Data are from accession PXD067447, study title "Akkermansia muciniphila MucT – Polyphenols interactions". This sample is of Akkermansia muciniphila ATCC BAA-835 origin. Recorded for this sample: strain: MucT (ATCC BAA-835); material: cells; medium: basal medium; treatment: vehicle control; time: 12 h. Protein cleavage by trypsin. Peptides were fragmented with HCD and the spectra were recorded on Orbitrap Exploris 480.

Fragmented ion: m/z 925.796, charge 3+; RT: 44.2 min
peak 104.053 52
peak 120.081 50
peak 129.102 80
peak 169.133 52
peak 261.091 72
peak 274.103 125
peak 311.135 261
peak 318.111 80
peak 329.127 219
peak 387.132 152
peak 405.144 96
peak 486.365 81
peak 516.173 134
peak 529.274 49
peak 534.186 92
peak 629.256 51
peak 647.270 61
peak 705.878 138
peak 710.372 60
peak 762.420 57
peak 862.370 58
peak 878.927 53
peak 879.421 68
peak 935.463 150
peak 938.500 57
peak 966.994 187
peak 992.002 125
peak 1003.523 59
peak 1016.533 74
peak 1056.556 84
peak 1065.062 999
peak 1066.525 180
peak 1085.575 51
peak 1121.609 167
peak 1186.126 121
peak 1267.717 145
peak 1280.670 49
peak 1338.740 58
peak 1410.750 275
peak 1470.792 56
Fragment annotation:
  486.365 y4
  1267.717 y10
  1338.740 y11
  966.994 y16^2
  1016.533 y17^2
  1065.062 y18^2
  1121.609 y19^2
  1186.126 y20^2
  274.103 b3
  405.144 b4
  534.186 b5
  647.270 b6
  129.102 y1-H2O
  387.132 b4-H2O
  516.173 b5-H2O
  629.256 b6-H2O
  261.091 int. ME
  318.111 int. GME
  529.274 int. PVGFQ
  104.053 imm(M)
  120.081 imm(F)
Likeliest peptide: ESGMELPVGFQMMAPHFREDLLLK
Posterior probability: 0.90
Chemical formula: C124H195N31O35S3 | Monoisotopic mass: 2774.3594 Da | Share of listed intensity explained: 59% | Bond coverage: 9 of 23 | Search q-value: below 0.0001 | Protein match: Glutamyl-tRNA(Gln) amidotransferase subunit A (gatA, B2UMP4) | Location: 440-463 | Organism: Akkermansia muciniphila | Observed mass: 2774.366 Da